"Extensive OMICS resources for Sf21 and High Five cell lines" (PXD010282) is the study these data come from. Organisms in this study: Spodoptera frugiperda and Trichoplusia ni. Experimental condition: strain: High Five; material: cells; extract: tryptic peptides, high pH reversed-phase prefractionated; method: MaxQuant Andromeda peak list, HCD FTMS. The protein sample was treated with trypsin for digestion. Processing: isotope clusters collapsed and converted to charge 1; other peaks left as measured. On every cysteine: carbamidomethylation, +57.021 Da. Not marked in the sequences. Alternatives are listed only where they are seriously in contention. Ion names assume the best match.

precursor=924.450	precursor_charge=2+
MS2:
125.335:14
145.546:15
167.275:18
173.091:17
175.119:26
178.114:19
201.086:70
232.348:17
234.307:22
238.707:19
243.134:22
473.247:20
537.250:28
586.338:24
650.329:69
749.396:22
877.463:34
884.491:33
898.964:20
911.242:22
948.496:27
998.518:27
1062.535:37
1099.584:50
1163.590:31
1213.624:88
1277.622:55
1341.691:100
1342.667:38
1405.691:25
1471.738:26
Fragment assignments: 175.119 -> y1 +R, 537.250 -> y4 +NTM[Oxidation], 650.329 -> y5 +L, 749.396 -> y6 +V, 877.463 -> y7 +Q, 948.496 -> y8 +A, 1062.535 -> y9 +N, 1163.590 -> y10 +T, 1277.622 -> y11 +N, 1405.691 -> y13 +GA, 201.086 -> b2 +EA, 473.247 -> y4-CH4SO, 884.491 -> y8-CH4SO, 1099.584 -> y10-CH4SO, 1213.624 -> y11-CH4SO, 1341.691 -> y13-CH4SO, 173.091 -> a2, 243.134 -> int LE
First choice: EALEGANTNAQVLNTM[Oxidation]R, 99%
Molecular formula: C74H126N24O29S
Matched intensity: 73%
Bonds covered: 11 of 16
Precursor neutral mass: 1846.885 Da